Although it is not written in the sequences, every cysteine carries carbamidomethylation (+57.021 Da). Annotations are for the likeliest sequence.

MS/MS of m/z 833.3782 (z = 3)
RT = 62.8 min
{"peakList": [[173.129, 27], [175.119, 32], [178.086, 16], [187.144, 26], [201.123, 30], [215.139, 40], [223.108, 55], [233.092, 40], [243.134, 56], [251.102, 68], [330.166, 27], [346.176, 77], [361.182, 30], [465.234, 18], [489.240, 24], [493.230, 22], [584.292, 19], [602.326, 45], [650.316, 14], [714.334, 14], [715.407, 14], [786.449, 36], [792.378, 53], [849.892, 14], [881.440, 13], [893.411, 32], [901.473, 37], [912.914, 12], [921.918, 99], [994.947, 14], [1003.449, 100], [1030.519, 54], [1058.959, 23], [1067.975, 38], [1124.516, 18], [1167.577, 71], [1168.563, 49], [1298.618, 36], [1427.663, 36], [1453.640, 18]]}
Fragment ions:
y1 175.119
y3 361.182
y4 489.240
y5 602.326
y6 715.407
y7 786.449
y8 901.473
y9 1030.519
y10 1167.577
y10(2+) 584.292
y11 1298.618
y12 1427.663
y12(2+) 714.334
y14(2+) 792.378
y15(2+) 849.892
y16(2+) 893.411
y17(2+) 921.918
y18(2+) 1003.449
y19(2+) 1067.975
y20(2+) 1124.516
b2 251.102
b4 493.230
y17-H2O(2+) 912.914
y18-NH3(2+) 994.947
y19-H2O(2+) 1058.959
b2-H2O 233.092
b3-H2O 346.176
a2 223.108
a4 465.234
internal SL-CO 173.129
internal SL 201.123
internal LE-CO 215.139
internal LE 243.134
internal SLE 330.166
Suggested sequence: YSLEYGSDGVEMHEDAILQGER
Posterior probability: 99%
Elemental formula: C106H160N28O40S | Calculated mass: 2497.1067 Da | Matched intensity: 91% | Bond coverage: 18 of 21 | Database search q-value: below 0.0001 | Taxon: Myxococcus xanthus | Order taken from the database: Y1-S2, G9-V10, G20-E21

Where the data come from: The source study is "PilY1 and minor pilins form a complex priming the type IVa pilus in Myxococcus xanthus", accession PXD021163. Biological source: Myxococcus xanthus DK 1622. Experimental condition: strain: DK1622 derivative. Protein digestion was performed with trypsin. Tandem mass spectra were obtained on Q Exactive.